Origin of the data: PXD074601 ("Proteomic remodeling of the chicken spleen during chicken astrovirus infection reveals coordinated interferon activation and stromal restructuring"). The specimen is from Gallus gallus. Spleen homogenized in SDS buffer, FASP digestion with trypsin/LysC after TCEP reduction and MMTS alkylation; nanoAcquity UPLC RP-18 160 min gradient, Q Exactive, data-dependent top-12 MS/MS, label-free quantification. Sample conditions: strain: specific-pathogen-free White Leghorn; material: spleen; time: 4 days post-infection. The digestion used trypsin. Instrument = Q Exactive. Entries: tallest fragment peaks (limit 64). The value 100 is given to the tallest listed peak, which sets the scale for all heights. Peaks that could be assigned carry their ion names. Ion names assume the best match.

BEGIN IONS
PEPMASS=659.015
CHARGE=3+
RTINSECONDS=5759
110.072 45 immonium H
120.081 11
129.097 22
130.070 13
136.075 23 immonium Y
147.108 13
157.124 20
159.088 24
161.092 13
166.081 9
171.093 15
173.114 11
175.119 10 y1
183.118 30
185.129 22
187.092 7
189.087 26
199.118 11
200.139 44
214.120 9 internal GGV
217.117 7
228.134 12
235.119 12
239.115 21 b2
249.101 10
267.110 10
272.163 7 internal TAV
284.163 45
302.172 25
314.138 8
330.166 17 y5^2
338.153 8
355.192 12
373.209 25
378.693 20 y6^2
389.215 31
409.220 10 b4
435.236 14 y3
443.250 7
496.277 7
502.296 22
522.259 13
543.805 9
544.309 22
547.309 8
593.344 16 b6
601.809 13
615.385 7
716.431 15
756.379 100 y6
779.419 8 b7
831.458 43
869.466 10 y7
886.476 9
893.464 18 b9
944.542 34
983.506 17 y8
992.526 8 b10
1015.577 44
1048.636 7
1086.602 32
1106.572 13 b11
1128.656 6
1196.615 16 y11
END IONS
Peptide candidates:
1) HTAVLAWGGVNIPHSPYR	0.99
Mods: none
Share of listed intensity explained: 33%
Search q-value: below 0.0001
From protein: Filamin (Q90WF1)
Organism: Gallus gallus
Another precursor seems to contribute: TSIAIDTIINQK (2+, m/z 658.88): b2 189.087, b3 302.172, b4 373.209, y3 389.215, y4 502.296, y5 615.385, y6 716.431, y7 831.458, y8 944.542, y9 1015.577, y10 1128.656